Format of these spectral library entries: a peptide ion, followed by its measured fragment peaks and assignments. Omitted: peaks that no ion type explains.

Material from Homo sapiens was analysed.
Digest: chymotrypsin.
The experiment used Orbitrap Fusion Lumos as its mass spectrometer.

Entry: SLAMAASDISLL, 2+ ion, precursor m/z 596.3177
173.129=999 = a2;
201.124=959 = b2;
272.161=561 = b3;
132.102=535 = y1;
245.187=355 = y2;
456.227=300 = b5-H2O;
747.334=296 = b8;
527.259=270 = b6-H2O;
729.323=232 = b8-H2O;
474.236=219 = b5;
545.281=165 = b6;
929.442=141 = b10-H2O;
403.197=137 = b4;
632.310=99 = b7;
254.149=99 = b3-H2O;
860.419=91 = b9
Estimated confidence: 0.99